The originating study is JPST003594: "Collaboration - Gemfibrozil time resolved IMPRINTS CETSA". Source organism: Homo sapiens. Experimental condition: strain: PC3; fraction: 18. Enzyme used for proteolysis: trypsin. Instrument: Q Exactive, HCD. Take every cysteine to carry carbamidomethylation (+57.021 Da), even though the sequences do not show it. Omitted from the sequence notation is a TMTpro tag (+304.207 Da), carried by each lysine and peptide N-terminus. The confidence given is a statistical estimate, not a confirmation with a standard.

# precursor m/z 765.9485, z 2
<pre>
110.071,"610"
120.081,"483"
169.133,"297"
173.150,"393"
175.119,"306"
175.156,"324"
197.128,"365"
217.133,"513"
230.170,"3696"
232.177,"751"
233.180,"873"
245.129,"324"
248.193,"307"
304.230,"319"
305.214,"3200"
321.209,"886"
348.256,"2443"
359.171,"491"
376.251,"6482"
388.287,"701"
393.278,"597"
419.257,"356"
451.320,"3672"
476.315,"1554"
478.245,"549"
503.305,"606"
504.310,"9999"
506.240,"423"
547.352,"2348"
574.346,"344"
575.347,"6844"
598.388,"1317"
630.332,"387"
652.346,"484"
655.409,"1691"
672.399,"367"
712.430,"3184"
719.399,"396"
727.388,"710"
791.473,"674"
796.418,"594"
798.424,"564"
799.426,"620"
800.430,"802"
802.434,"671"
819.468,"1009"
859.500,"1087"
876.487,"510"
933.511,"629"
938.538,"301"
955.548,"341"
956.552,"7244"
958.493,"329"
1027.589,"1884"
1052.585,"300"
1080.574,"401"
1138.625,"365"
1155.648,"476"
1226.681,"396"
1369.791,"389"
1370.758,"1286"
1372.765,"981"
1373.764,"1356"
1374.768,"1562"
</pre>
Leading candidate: AQAPFGGFK (confidence 99%)
Modifications: only the fixed ones
Elemental formula: C60[13C]14H113N13[15N]4O17
Mass error: -1.8 ppm
Bonds covered: 8 of 8
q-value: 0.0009
From protein: Retinaldehyde dehydrogenase 3 (ALDH1A3, P47895)
Protein positions: 473-481
Protein's organism: Homo sapiens
Precursor neutral mass: 1529.882 Da
Peptide ends: one end was not made by the enzyme
Residues whose order the peaks leave open: none
Assigned peaks: 451.32 -> y1, 598.39 -> y2, 655.41 -> y3, 712.43 -> y4, 859.50 -> y5, 956.55 -> y6, 1027.59 -> y7, 1155.65 -> y8, 376.25 -> b1, 504.31 -> b2, 575.35 -> b3, 672.40 -> b4, 819.47 -> b5, 876.49 -> b6, 933.51 -> b7, 1080.57 -> b8, 1138.63 -> y8-NH3, 802.43 -> b5-NH3, 348.26 -> a1, 476.32 -> a2, 547.35 -> a3, 791.47 -> a5, 1052.59 -> a8, 217.13 -> internal-PF-CO, 245.13 -> internal-PF, 359.17 -> internal-PFGG, 506.24 -> internal-PFGGF, 120.08 -> immonium F, 305.21 -> cleaved tag